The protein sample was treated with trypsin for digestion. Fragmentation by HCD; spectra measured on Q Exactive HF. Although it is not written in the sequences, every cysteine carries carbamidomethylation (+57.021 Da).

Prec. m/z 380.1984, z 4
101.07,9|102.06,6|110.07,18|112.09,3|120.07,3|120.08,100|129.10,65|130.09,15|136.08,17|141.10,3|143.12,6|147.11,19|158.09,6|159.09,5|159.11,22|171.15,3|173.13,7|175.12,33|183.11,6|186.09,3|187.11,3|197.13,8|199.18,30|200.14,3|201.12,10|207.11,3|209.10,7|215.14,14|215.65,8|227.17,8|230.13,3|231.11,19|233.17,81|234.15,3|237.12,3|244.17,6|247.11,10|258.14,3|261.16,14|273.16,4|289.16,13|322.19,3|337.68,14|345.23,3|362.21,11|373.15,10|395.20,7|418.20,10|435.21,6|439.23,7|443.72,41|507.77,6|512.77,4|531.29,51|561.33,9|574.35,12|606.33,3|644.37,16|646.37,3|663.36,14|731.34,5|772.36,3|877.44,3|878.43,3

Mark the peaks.
120.08 is imm F; 443.72 is y7(2+); 175.12 is y1; 337.68 is y5(2+); 373.15 is b3-H2O; 101.07 is a1; 215.65 is y3(2+); 395.20 is y6(2+); 435.21 is y7-NH3(2+); 158.09 is y1-NH3; 507.77 is y8(2+); 102.06 is imm E; 273.16 is y4(2+); 772.36 is y6-NH3; 112.09 is imm R-NH3

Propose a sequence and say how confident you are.
QFDLKPDEDRVR
Assignment confidence: 99%

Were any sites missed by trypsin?
missed=1; after R10.

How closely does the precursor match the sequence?
The mass error is +0.7 ppm, as the calculated m/z is 380.1981.

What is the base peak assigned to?
The peak at m/z 120.08 comes from imm F, that is, the immonium ion of phenylalanine.